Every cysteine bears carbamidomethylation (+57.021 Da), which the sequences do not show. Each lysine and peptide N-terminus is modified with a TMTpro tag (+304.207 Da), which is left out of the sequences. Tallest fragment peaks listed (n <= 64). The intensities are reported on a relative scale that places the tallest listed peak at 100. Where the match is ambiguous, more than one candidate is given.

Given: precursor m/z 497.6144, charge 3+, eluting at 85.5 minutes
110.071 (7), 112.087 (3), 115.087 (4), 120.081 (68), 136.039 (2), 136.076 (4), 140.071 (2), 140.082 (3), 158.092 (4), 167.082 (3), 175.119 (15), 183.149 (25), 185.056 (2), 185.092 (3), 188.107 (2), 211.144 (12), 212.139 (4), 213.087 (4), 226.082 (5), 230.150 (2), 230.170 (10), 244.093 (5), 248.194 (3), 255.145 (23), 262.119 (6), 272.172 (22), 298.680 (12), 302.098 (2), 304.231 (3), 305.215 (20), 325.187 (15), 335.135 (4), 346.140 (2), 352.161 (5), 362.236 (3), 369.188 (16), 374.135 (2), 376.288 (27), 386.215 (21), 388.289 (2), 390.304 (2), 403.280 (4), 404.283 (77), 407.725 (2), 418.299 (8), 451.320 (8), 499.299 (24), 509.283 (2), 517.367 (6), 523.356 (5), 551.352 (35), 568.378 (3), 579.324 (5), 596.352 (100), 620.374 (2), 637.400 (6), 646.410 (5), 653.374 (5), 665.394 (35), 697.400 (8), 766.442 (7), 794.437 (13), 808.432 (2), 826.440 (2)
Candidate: VFNETPINPR [0.99]
Calculated monoisotopic mass: 1489.8214 Da; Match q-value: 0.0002; From protein: Coatomer subunit gamma-1 (COPG1, Q9Y678); Observed mass: 1489.821 Da
Peaks accounted for:
m/z 175.119: y1
m/z 272.172: y2
m/z 386.215: y3
m/z 499.299: y4
m/z 596.352: y5
m/z 298.680: y5++
m/z 697.400: y6
m/z 826.440: y7
m/z 404.283: b1
m/z 551.352: b2
m/z 665.394: b3
m/z 794.437: b4
m/z 158.092: y1-NH3
m/z 255.145: y2-NH3
m/z 369.188: y3-NH3
m/z 579.324: y5-NH3
m/z 808.432: y7-H2O
m/z 376.288: a1
m/z 523.356: a2
m/z 637.400: a3
m/z 766.442: a4
m/z 183.149: int. PI-CO
m/z 211.144: int. PI
m/z 226.082: int. NE-H2O
m/z 244.093: int. NE
m/z 262.119: int. FN
m/z 325.187: int. PIN
m/z 112.087: immonium R-NH3
m/z 120.081: immonium F
m/z 305.215: intact tag

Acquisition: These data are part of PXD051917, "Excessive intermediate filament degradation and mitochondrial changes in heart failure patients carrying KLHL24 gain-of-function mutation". Sample species: Homo sapiens. Proteins were digested with trypsin. The peptide ions were fragmented by HCD; the mass spectrometer was Orbitrap Exploris 480.